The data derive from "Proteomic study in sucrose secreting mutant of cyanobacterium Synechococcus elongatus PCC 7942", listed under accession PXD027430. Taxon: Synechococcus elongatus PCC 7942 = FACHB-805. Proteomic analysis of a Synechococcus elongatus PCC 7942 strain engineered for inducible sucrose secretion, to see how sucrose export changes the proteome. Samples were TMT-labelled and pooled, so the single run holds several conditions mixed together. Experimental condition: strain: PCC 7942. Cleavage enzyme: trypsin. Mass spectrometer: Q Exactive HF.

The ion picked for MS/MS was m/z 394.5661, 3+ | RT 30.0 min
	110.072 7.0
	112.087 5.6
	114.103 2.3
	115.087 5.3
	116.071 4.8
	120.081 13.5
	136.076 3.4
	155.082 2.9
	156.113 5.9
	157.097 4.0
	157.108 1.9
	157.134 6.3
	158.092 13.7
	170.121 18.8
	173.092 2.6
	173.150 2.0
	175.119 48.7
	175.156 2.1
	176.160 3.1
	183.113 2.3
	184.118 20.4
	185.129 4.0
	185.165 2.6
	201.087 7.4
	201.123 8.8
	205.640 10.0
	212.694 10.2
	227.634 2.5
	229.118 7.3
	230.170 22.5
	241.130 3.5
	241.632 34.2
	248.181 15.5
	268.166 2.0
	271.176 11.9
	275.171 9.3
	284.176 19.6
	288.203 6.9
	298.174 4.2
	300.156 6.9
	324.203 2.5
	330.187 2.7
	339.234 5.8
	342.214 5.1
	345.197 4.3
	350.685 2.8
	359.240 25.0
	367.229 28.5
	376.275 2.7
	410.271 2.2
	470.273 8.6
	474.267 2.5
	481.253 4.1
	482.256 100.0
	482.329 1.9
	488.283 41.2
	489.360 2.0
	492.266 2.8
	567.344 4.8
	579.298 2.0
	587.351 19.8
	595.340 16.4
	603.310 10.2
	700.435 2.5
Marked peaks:
m/z 110.072: imm. H
m/z 112.087: imm. R-NH3
m/z 157.108: y1-H2O
m/z 157.134: internal-AI-CO
m/z 158.092: y1-NH3
m/z 173.092: internal-EA-CO
m/z 175.119: y1
m/z 184.118: b1++
m/z 185.129: internal-AI
m/z 201.087: internal-EA
m/z 201.123: internal-DL-CO
m/z 229.118: internal-DL
m/z 230.170: tag ion
m/z 241.632: b2++
m/z 271.176: y2-NH3
m/z 288.203: y2
m/z 298.174: b3++
m/z 300.156: internal-VEA
m/z 339.234: a1
m/z 342.214: y3-NH3
m/z 359.240: y3
m/z 367.229: b1
m/z 470.273: y4-H2O
m/z 482.256: b2
m/z 488.283: y4
m/z 567.344: a3
m/z 587.351: y5
m/z 595.340: b3
m/z 700.435: y6
Putative peptide: [+229.1629]-HDLVEAIR
Conf.: firm
Modifications: a TMT 6/10/11-plex tag on the N-terminus | Monoisotopic mass: 1180.6767 Da | Mass error: -0.2 ppm | Neutral mass: 1180.676 Da | Stretches of unproven order: none